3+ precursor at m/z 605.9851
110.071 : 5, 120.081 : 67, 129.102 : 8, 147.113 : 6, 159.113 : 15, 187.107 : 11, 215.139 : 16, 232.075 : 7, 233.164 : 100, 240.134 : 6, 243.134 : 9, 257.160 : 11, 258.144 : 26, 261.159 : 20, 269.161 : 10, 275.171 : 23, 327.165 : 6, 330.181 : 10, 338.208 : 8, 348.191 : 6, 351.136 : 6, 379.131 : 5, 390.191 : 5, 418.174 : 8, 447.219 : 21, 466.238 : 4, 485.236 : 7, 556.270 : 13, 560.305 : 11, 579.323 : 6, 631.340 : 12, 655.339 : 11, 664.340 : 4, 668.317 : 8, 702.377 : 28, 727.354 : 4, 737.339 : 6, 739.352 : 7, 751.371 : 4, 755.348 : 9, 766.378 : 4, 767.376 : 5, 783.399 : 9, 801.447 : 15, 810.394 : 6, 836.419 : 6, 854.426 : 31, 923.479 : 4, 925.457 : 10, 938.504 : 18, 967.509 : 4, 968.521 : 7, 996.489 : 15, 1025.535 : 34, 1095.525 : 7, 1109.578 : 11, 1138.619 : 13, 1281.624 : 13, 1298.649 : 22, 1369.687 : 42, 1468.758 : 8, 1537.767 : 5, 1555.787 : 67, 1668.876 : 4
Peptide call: FISVAC[+57.0215]ISHVAAIGDQK
Reliability: 99%
PTMs: carbamidomethylation on C6 | Monoisotopic mass: 1814.9349 Da | Backbone bonds with an ion: 15 of 16 | Observed mass: 1814.933 Da | Order not fixed by the main ion series: G14-D15
Interpreted peaks: 110.071 [immonium H], 120.081 [immonium F], 129.102 [y1-H2O], 147.113 [y1], 159.113 [int(SV-CO)], 187.107 [int(SV)], 232.075 [int(AC[+57.0215])], 233.164 [a2], 257.160 [y2-H2O], 258.144 [y2-NH3], 261.159 [b2], 275.171 [y2], 330.181 [b3-H2O], 348.191 [b3], 418.174 [int(SVAC[+57.0215])], 447.219 [y4], 560.305 [y5], 631.340 [y6], 702.377 [y7], 801.447 [y8], 938.504 [y9], 1025.535 [y10], 1138.619 [y11], 1281.624 [y12-NH3], 1298.649 [y12], 1369.687 [y13], 1468.758 [y14], 1537.767 [y15-H2O], 1555.787 [y15], 1668.876 [y16]
Likely co-fragmented peptide: EILAQVASEHL, charge 2, m/z 605.33; its peaks: 243.134 [b2], 269.161 [y2], 485.236 [y4], 556.270 [y5], 655.339 [y6], 783.399 [y7]

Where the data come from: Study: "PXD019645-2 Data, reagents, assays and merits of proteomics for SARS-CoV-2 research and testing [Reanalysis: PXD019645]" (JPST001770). Digestion was done with trypsin. Instrument for these spectra: Orbitrap Fusion Lumos.